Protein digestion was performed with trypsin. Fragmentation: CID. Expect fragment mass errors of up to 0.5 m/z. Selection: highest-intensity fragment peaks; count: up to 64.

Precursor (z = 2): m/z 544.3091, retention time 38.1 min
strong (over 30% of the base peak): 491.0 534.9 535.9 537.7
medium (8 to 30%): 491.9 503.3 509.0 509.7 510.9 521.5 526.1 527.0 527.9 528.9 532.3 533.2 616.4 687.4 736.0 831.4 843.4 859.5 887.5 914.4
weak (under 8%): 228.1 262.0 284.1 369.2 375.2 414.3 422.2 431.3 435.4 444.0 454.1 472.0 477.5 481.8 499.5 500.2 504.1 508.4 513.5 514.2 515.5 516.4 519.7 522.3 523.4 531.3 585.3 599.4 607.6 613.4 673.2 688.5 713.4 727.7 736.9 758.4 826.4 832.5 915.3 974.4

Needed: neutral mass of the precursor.
1086.604 Da, calculated as (m/z − 1.00728) × 2.

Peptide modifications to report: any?
Nope.

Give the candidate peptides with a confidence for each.
ISEAAIQISR (prob. 99%)

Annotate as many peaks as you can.
y_2+ at 262.0 | y_3+ at 375.2 | y_4+ at 503.3 | y_4+ iso1 at 504.1 | precursor-H2O++ at 534.9 | b_6+ at 585.3 | y_5-NH3+ at 599.4 | y_5+ at 616.4 | y_6+ at 687.4 | y_6+ iso1 at 688.5 | b_7+ at 713.4 | y_7+ at 758.4 | b_8+ at 826.4 | y_8+ at 887.5 | y_9+ at 974.4

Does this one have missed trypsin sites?
None present.

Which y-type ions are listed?
y2, y3, y4, y5, y6, y7, y8 and y9.

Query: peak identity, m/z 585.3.
The annotation at m/z 585.3 is b_6+, which stands for the first 6 residues (ISEAAI), charge 1+.